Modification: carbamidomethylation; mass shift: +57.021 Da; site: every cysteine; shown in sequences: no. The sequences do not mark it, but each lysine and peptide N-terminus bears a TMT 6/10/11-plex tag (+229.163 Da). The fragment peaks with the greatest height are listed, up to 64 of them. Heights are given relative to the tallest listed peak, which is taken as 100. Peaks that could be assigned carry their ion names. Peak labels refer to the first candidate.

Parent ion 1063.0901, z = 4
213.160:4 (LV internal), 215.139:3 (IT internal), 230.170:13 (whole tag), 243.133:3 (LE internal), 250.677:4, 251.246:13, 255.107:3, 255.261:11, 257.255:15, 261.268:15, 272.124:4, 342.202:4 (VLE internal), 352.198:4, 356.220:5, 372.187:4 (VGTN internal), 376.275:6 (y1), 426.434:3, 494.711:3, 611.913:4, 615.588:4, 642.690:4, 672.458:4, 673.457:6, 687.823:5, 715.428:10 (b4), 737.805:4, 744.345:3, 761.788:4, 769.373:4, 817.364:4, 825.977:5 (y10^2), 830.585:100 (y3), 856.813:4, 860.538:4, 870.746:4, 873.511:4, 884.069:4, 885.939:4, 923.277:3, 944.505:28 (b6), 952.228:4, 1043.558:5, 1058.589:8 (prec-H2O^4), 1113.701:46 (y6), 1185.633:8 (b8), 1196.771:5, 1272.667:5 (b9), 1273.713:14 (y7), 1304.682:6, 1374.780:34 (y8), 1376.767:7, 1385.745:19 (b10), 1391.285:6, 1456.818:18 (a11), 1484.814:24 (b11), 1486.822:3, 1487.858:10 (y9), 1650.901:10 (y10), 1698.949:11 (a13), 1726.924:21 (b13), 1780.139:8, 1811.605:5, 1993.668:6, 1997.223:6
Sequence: RITDNDIQSLVLEIVGTNVSTTYITCPADPKK
Est. probability: 0.90
PTMs: only the fixed ones
Molecular formula: C178[13C]12H317N44[15N]3O59S
Error: +0.7 ppm
Share of listed intensity explained: 66%
Bond coverage: 14 of 31
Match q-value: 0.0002
Species: Mytilus galloprovincialis
Measured neutral mass: 4248.331 Da

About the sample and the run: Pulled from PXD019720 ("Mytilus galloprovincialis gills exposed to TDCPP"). Biological source: Mytilus galloprovincialis. The proteins had been digested by trypsin. Instrument for these spectra: LTQ Orbitrap Elite.